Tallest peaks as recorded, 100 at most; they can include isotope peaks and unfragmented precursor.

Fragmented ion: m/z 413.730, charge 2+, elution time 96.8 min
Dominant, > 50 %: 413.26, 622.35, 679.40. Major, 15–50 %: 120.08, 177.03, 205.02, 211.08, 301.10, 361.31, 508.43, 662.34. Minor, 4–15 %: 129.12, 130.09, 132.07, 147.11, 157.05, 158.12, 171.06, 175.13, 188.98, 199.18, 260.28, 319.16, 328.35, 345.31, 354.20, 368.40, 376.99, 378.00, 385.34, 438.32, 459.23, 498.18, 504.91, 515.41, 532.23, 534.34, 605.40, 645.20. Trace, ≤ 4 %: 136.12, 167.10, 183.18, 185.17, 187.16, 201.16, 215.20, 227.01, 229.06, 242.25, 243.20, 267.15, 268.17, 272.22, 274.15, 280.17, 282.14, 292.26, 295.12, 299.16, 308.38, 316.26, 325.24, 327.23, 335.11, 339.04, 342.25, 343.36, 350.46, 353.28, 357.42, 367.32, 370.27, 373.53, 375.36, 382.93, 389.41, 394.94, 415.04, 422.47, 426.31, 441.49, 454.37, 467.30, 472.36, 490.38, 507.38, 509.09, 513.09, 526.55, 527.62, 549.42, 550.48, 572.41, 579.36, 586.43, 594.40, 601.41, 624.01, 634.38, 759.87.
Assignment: FGNFTLK (confidence 0.99)
Theoretical neutral mass: 825.4385 Da | Explained intensity: 42%
Marked peaks: 147.11 y1 +K | 260.28 y2 +L | 361.31 y3 +T | 508.43 y4 +F | 622.35 y5 +N | 679.40 y6 +G | 205.02 b2 +FG | 319.16 b3 +N | 129.12 y1-H2O | 187.16 b2-H2O | 301.10 b3-H2O | 177.03 a2 | 662.34 b6-H2O or y6-NH3

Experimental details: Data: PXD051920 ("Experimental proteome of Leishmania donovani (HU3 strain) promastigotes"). Source organism: Leishmania donovani. Sample details: strain: HU3; material: promastigote cells; time: mid-logarithmic growth phase; medium: RPMI with 10% fetal bovine serum and hemin. Digest: trypsin. Measured on LTQ Orbitrap Velos. Low-resolution MS/MS; allow 0.5 m/z on fragment masses.